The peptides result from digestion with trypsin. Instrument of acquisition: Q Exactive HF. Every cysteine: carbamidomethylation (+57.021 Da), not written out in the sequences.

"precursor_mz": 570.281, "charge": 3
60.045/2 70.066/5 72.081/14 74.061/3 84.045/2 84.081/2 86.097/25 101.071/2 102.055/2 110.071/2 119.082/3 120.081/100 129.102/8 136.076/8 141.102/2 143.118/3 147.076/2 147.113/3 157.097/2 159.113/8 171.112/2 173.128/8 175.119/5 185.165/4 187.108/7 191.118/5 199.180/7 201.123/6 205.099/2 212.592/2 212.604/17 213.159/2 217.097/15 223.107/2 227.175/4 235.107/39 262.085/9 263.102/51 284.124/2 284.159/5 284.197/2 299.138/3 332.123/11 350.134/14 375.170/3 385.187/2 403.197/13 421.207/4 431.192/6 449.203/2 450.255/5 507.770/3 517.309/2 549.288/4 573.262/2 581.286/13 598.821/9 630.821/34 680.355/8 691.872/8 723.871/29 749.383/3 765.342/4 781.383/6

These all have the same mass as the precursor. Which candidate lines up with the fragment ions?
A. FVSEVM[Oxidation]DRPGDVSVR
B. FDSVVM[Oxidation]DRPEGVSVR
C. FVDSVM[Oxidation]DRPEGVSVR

B, that is, FDSVVM[Oxidation]DRPEGVSVR. For the b and y ions, the match counts are 2 for A, 12 for B and 8 for C.

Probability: 99%
Peak assignments: 120.08 [Imm-F]; 263.10 [b2+]; 235.11 [a2+]; 630.82 [y11++]; 723.87 [y13++]; 72.08 [Imm-V]; 350.13 [b3+]; 581.29 [y10++]; 332.12 [b3-H2O+]; 598.82 [y11-CH4SO++]; 680.36 [y12++]; 691.87 [y13-CH4SO++]; 159.11 [internal-SV-CO]; 129.10 [internal-GV-CO]; 187.11 [internal-SV]; 431.19 [b4-H2O+]; 781.38 [y14++]; 70.07 [Imm-P]; 175.12 [y1+]; 450.26 [y8++]; 549.29 [y10-CH4SO++]; 421.21 [a4+]; 749.38 [y14-CH4SO++]; 507.77 [y9++]; 60.05 [Imm-S]; 449.20 [b4+]; 284.12 [internal-PEG]; 102.06 [Imm-E]; 157.10 [internal-GV]; 84.05 [Imm-E-H2O]; 517.31 [y5+]